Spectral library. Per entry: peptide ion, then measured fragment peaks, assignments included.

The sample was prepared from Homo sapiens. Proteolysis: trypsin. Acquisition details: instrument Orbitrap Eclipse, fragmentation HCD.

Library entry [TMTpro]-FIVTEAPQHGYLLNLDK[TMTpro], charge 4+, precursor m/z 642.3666
110.071|118 immonium H
120.080|131 immonium F
148.848|101
148.857|234
148.863|262
148.868|143
181.608|243
181.615|93
200.138|159 int. LN-CO
228.133|123 int. LN
230.169|101
305.213|190 cleaved tag
374.239|132
451.318|875 y1
452.281|329 b1
505.329|126
565.365|595 b2
566.345|999 y2
604.360|146
664.368|199 b9++
664.433|344 b3
679.429|208 y3
692.878|598 b10++
733.457|151
734.460|196
747.470|119 b4-H2O
751.427|134
760.413|335
765.480|108 b4
774.410|770 b11++
793.471|123 y4
816.954|95
830.952|750 b12++
887.493|100 b13++
894.523|112 b5
923.468|97
944.513|191 b14++
965.558|316 b6
1039.531|100
1190.670|175 b8
Confidence: 99%

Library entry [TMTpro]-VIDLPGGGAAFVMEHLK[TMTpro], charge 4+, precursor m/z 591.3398
120.080|269 immonium F
136.075|81
155.081|70 int. PG
167.080|111
181.612|191
212.102|44 int. PGG
230.169|54
269.123|66 int. PGGG
305.213|74 cleaved tag
314.147|57
340.160|65 int. PGGGA
351.234|121 y3++
376.286|61 a1
404.281|229 b1
411.197|51 int. PGGGAA
451.318|282 y1
475.318|58
515.349|58
517.365|82 b2
530.808|62 y6++
539.961|197 y13+++
558.265|54
564.401|184 y2
604.343|69 y7++
614.417|110
631.388|84
632.391|999 b3
639.861|57 y8++
657.333|45
701.460|181 y3
717.479|59 a4
732.400|94 y11++
745.475|351 b4
760.912|294 y12++
809.438|176 y13++
830.502|81 y4
868.433|479
961.542|125 y5
1015.501|41
1060.609|67 y6
Confidence: 99%